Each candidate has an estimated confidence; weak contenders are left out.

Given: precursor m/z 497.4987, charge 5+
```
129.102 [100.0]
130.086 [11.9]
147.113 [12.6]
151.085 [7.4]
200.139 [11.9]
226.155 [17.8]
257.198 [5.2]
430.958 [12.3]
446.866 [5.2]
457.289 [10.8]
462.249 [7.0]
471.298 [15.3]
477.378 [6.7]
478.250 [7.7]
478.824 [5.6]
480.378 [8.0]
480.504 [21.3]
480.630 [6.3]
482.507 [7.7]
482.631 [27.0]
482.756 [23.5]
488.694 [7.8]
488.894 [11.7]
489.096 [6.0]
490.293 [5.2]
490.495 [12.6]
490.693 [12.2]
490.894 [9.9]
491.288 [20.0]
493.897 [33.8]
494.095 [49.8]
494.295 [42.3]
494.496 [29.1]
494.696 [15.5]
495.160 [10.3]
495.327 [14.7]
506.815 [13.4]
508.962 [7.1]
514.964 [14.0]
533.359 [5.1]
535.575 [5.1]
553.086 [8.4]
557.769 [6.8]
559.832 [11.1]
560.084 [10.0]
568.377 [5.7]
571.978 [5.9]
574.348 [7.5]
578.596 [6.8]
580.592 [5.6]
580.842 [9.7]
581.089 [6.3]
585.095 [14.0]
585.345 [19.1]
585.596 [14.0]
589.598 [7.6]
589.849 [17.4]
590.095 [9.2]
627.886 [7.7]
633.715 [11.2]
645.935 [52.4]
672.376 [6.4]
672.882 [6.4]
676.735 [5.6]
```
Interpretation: ARTKQTARKSTGGKAPRKQLATK 90%
Modified residues: none
Molecular formula: C104H191N39O31
Theoretical neutral mass: 2482.4568 Da
Bonds covered: 7 of 22
Precursor neutral mass: 2482.457 Da
Order not fixed by the main ion series: A1-K4, T6-T11, P16-T22
Marked peaks: 147.113 = y1, 471.298 = y8^2, 506.815 = y9^2, 627.886 = y12^2, 633.715 = y18^3, 457.289 = b4, 585.345 = b5, 672.376 = b13^2, 491.288 = b14^3, 514.964 = b15^3, 129.102 = y1-H2O, 130.086 = y1-NH3, 493.897 = precursor-H2O^5, 494.095 = precursor-NH3^5, 494.295 = precursor-NH3^5 13C, 494.496 = precursor-NH3^5 13C2, 494.696 = precursor-NH3^5 13C3, 672.882 = b13^2 13C

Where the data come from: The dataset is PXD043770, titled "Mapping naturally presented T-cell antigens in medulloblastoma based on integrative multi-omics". The specimen is from Homo sapiens. Sample details: material: brain tumor tissue; clinical group: medulloblastoma; extract: HLA class II immunoprecipitation (Tü39 and L243). Digestion protocol: none (no protease). MS2 spectra: HCD, acquired on Orbitrap Fusion Lumos.